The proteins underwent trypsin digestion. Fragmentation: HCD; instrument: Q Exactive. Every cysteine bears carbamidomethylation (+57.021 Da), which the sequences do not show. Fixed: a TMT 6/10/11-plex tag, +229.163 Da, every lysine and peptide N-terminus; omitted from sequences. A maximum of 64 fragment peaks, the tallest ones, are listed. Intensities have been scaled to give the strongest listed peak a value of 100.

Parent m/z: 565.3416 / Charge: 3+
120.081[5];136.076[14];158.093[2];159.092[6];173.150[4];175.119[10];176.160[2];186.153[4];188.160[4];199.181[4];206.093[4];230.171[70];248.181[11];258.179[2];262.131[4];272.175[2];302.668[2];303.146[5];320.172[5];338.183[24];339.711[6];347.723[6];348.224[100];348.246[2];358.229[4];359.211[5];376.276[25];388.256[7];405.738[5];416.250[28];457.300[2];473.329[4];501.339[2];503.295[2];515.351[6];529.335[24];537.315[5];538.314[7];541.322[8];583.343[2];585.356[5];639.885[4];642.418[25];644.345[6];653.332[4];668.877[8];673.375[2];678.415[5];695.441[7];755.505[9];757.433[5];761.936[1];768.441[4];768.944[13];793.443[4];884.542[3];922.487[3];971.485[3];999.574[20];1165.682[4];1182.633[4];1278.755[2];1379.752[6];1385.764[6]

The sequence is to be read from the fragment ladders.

Since the precursor at m/z 565.3416 has charge 3+, its neutral mass is 1693.003 Da.

y ladder, read from the C-terminal end, beginning with water plus a proton (19.018):
y1 376.276: +357.258 = K(+229.16)
y3 695.441: +319.165 = a gap that may be R + Y (this step gives no order)
y 1165.682: +470.241 = unidentified residues
y 1278.755: +113.073 = L/I
What remains between the final y ion and the whole peptide (MH+)? 415.26 = W with the terminal +229.16

b ions: N-terminus first, starting mass one proton (1.007):
b1 416.250: +415.243 = W with the terminal +229.16
b2 529.335: +113.085 = L/I
b3 642.418: +113.083 = L/I
b4 755.505: +113.087 = L/I
b5 884.542: +129.037 = E
b6 999.574: +115.032 = D
MH+ less water exceeds the last b ion by 676.43, corresponding to unidentified residues

Sequence with mass gaps: WLLLED{319.165}K. Each L may be isoleucine.

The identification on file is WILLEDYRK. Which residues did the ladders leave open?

YR weighs 319.164, for the gap of 319.165.
Whole peptide: calculated 1692.997 Da, measured 1693.003.

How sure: 0.99
Annotation:
  136.076 imm Y
  159.092 imm W
  230.171 tag ion
  258.179 y_2-NH3++
  320.172 internal YR
  339.711 y_3-NH3++
  348.224 y_3++
  376.276 y_1
  388.256 a_1
  405.738 y_4++
  416.250 b_1
  501.339 a_2
  515.351 y_2-NH3
  529.335 b_2
  583.343 y_7++
  639.885 y_8++
  642.418 b_3
  678.415 y_3-NH3
  695.441 y_3
  755.505 b_4
  793.443 y_4-NH3
  884.542 b_5
  922.487 y_5-NH3
  999.574 b_6
  1165.682 y_7
  1278.755 y_8